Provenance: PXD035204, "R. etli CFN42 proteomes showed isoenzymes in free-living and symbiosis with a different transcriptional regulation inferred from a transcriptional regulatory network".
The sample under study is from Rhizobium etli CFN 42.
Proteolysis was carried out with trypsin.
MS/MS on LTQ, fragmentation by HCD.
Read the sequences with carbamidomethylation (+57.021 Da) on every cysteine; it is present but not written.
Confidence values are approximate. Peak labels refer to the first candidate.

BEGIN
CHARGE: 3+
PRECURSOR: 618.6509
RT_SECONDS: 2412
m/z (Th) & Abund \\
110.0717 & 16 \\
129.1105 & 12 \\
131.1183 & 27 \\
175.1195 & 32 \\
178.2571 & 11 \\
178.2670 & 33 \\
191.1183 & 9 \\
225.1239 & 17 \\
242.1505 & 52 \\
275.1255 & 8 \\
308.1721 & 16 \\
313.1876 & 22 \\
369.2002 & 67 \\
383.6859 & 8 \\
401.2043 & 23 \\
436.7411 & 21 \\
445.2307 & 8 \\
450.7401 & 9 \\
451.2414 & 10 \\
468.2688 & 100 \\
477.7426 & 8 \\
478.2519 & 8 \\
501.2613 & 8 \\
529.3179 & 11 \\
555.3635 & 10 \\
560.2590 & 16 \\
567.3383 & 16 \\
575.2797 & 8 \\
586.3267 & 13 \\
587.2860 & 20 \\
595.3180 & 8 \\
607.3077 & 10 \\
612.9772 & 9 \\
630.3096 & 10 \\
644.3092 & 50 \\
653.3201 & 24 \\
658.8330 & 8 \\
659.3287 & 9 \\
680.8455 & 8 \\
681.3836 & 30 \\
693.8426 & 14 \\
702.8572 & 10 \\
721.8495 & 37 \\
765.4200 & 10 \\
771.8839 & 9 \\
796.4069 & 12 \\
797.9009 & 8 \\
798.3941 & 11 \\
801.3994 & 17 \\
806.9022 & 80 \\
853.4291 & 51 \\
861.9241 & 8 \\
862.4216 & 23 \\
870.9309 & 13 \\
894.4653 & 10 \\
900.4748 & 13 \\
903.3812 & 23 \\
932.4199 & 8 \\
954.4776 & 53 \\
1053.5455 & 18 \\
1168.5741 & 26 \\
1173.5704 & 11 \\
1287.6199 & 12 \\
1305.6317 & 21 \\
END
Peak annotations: 175.1195 y1 +R; 369.2002 y3 +GH; 468.2688 y4 +V; 567.3383 y5 +V; 681.3836 y6 +N; 796.4069 y7 +D; 853.4291 y8 +G; 954.4776 y9 +T; 477.7426 y9++; 1053.5455 y10 +V; 1168.5741 y11 +D; 1305.6317 y12 +H; 653.3201 y12++; 721.8495 y13++ +H; 806.9022 y15++ +AV; 870.9309 y16++ +Q; 242.1505 b2 +LQ; 313.1876 b3 +A; 801.3994 b7; 401.2043 b7++; 900.4748 b8 +V; 450.7401 b8++; 501.2613 b9++ +T; 1173.5704 b11 +GD; 587.2860 b11++; 1287.6199 b12 +N; 644.3092 b12++; 693.8426 b13++ +V; 771.8839 b15++ +VG; 451.2414 y4-NH3; 797.9009 y15-H2O++; 798.3941 y15-NH3++; 861.9241 y16-H2O++; 862.4216 y16-NH3++; 225.1239 b2-NH3; 612.9772 precursor-NH3+++; 275.1255 int HH; 308.1721 int AVH; 445.2307 int AVHH; 110.0717 imm(H)
Peptide call: LQAVHHDVTGDNVVGHR, probability 99%
Calculated mass: 1852.9292 Da
Precursor mass error: +0.9 ppm
Matched intensity: 77%
Backbone bonds with an ion: 16 of 16
Organism: Rhizobium etli
Precursor neutral mass: 1852.931 Da
Order taken from the database: none